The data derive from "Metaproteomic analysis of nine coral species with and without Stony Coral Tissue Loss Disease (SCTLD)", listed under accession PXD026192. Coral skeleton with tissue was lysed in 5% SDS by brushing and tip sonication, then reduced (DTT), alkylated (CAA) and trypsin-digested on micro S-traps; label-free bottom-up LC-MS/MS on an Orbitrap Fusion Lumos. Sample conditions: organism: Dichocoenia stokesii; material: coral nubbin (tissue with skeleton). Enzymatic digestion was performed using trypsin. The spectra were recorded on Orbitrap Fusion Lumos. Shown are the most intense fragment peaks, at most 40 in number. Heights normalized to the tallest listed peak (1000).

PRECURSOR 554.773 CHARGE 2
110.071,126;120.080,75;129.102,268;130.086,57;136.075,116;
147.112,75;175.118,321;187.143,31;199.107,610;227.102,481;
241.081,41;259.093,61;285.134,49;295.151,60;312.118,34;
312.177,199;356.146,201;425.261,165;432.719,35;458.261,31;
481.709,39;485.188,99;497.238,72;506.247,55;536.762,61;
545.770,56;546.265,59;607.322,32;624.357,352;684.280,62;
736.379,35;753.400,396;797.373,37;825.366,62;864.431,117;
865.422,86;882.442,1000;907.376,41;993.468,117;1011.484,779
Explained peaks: 175.118 (y1 +R) | 312.177 (y2 +H) | 425.261 (y3 +I) | 624.357 (y5 +AQ) | 753.400 (y6 +E) | 882.442 (y7 +E) | 1011.484 (y8 +E) | 506.247 (y8++) | 227.102 (b2 +PE) | 356.146 (b3 +E) | 485.188 (b4 +E) | 684.280 (b6 +AQ) | 797.373 (b7 +I) | 295.151 (y2-NH3) | 736.379 (y6-NH3) | 864.431 (y7-H2O) | 865.422 (y7-NH3) | 432.719 (y7-H2O++) | 993.468 (y8-H2O) | 497.238 (y8-H2O++) | 199.107 (a2) | 545.770 (p-H2O++) | 241.081 (internal EE-H2O) | 259.093 (internal EE) | 110.071 (immonium H)
Suggested sequence: PEEEAQIHR
Est. probability: 0.99
Modifications: none
Explained intensity: 84%
Backbone bonds with an ion: 7 of 8
Neutral mass: 1107.531 Da
Specificity: one end was not made by the enzyme